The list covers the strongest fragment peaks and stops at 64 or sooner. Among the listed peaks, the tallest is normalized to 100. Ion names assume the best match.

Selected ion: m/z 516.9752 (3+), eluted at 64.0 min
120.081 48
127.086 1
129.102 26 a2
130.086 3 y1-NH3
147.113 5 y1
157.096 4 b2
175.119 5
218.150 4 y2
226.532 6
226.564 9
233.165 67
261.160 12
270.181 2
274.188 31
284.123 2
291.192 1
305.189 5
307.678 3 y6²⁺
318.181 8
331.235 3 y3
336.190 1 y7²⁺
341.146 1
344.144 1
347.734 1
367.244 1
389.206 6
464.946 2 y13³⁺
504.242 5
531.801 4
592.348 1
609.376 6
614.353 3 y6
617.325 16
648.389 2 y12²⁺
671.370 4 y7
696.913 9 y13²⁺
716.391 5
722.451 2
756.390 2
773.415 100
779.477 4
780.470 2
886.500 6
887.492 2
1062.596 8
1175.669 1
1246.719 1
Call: GVPLRLEIGPADLAK
Match confidence: 50%
Other contenders: GVPLRLEIGPADIAK (50%)

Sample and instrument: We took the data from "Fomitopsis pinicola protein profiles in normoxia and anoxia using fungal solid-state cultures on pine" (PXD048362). Material from Fomitopsis pinicola was analysed. Peptides were generated by digestion with trypsin. MS instrument: Orbitrap Exploris 480.